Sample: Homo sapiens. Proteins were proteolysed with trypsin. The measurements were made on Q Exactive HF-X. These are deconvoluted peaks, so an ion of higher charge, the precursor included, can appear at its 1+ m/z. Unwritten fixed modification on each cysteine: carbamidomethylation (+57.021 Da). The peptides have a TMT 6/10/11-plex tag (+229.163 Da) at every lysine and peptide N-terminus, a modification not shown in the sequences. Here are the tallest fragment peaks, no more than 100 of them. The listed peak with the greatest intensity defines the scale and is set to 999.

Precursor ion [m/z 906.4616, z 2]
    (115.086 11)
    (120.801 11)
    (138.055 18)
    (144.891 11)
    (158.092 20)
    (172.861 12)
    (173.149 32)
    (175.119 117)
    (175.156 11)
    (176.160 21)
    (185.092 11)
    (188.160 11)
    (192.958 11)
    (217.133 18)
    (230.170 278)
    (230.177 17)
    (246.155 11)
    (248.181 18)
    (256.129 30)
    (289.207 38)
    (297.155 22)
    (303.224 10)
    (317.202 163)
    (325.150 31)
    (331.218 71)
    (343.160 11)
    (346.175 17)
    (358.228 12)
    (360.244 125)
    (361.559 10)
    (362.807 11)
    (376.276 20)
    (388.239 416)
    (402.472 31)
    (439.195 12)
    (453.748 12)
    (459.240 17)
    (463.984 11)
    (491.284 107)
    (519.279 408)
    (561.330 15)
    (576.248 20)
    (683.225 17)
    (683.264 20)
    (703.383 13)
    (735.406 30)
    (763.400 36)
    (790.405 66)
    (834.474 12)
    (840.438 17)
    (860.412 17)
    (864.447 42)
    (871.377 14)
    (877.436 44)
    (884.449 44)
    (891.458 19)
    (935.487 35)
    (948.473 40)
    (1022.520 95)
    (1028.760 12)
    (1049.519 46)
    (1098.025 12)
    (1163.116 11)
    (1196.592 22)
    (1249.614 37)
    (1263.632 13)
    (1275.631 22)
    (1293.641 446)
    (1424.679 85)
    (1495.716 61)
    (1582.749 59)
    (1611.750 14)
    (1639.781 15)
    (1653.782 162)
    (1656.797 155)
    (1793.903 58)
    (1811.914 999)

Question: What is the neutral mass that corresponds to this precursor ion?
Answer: 1810.909 Da, calculated as (m/z − 1.00728) × 2.

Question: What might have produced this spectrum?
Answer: SAMPFTASPASSTTAR [99%]

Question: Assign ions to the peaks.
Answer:
precursor	1811.914
y13	1293.641
b2	388.239
b3	519.279
whole tag	230.170
b1	317.202
a2	360.244
y1	175.119
a3	491.284
b8	1022.520
y14	1424.679
y8	790.405
y15	1495.716
y11	1049.519
y9	877.436
b6	864.447
y10	948.473
a1	289.207
b5	763.400
b7	935.487
internal ASP	256.129
a5	735.406
y12	1196.592
y13-H2O	1275.631
y1-NH3	158.092
y9-NH3	860.412
internal PFT	346.175
internal SP	185.092
y2	246.155
internal SPAS	343.160

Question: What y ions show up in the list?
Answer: y1, y2, y8, y9, y10, y11, y12, y13, y14 and y15.

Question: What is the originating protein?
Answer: PDZ and LIM domain protein 1 (PDLIM1, O00151), residues 123 to 138.